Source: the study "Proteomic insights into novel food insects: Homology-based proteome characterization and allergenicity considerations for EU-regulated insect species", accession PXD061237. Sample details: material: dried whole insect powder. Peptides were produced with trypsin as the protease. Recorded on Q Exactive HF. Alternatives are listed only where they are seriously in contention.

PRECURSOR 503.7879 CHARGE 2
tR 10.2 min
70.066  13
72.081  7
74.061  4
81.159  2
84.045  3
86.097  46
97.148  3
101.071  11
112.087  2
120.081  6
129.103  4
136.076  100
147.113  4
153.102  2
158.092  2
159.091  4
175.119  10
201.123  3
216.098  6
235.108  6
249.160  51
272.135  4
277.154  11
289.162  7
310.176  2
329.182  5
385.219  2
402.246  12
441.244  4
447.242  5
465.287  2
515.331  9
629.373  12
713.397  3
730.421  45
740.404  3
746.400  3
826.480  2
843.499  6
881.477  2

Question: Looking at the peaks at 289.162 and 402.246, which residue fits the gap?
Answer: The observed gap, 113.084, agrees with the residue mass of leucine or isoleucine (L/I), 113.084.

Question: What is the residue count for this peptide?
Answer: A total of 8 residues.

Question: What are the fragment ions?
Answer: 175.119 y1+ +R, 289.162 y2+ +N, 402.246 y3+ +L, 515.331 y4+ +L, 629.373 y5+ +N, 730.421 y6+ +T, 843.499 y7+ +L, 277.154 b2+ +YL, 158.092 y1-NH3+, 272.135 y2-NH3+, 385.219 y3-NH3+, 713.397 y6-NH3+, 826.480 y7-NH3+, 249.160 a2+, 216.098 int(TN), 329.182 int(LTN), 74.061 T immonium, 86.097 L/I immonium, 112.087 R-NH3 immonium, 136.076 Y immonium

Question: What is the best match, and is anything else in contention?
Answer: YLTNLLNR (very high, 99%)